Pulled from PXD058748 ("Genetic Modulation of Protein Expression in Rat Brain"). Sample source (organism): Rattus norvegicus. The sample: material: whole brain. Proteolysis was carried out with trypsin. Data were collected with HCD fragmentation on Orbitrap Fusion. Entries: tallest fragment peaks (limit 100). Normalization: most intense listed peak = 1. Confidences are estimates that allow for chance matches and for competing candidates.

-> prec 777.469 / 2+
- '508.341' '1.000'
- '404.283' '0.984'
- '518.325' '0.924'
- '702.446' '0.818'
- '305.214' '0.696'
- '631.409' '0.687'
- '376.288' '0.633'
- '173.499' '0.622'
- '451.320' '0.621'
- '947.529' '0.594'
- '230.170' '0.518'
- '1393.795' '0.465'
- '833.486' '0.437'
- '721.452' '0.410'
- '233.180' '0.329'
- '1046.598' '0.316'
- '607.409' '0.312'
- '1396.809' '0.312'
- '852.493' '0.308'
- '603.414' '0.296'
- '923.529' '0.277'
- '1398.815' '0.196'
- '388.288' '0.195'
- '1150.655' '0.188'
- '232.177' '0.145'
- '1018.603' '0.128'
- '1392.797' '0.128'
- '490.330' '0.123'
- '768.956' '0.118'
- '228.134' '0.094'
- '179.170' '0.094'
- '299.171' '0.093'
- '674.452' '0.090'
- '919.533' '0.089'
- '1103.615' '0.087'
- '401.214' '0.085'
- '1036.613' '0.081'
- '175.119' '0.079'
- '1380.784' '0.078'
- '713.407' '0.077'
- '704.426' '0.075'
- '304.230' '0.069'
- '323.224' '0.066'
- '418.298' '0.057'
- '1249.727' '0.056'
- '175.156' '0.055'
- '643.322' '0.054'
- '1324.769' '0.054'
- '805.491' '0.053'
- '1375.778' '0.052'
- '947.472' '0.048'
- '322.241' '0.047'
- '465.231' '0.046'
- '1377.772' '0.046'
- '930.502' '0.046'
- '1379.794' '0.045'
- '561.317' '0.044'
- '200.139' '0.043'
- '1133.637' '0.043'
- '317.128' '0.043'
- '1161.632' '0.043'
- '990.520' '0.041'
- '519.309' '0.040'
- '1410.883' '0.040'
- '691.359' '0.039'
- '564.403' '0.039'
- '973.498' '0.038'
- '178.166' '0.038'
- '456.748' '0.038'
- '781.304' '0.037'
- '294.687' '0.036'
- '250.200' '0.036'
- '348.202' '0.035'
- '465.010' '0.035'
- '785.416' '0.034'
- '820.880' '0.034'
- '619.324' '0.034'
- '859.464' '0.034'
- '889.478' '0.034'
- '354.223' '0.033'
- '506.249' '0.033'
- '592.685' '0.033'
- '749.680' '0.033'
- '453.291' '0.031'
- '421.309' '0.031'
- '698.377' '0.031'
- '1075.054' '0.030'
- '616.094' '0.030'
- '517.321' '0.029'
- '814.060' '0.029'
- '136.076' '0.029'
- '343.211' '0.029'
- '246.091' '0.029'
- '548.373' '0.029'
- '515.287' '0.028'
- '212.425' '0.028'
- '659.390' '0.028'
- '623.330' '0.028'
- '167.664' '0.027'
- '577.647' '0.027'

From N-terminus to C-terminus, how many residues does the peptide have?
Its length is 9 residues.

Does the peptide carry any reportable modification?
Yes. Mods: a TMTpro tag on the N-terminus and a TMTpro tag on K9.

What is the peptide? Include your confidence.
  [TMTpro]-VNLAMNVGK[TMTpro] | very high, 99%

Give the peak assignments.
200.139 [NL-CO internal], 228.134 [NL internal], 246.091 [MN internal], 299.171 [NLA internal], 305.214 [tag ion], 317.128 [AMN internal], 376.288 [a1], 404.283 [b1], 451.320 [y1], 490.330 [a2], 508.341 [y2], 518.325 [b2], 603.414 [a3], 607.409 [y3], 631.409 [b3], 674.452 [a4], 702.446 [b4], 704.426 [y4-NH3], 721.452 [y4], 768.956 [precursor-NH3(2+)], 805.491 [a5], 833.486 [b5], 852.493 [y5], 919.533 [a6], 923.529 [y6], 930.502 [b6-NH3], 947.529 [b6], 1018.603 [a7], 1036.613 [y7], 1046.598 [b7], 1103.615 [b8], 1133.637 [y8-NH3], 1150.655 [y8]

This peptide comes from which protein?
Pyruvate kinase PKM (Pkm, P11980), residues 490 to 498; the same sequence is also encoded elsewhere (other genes: 2).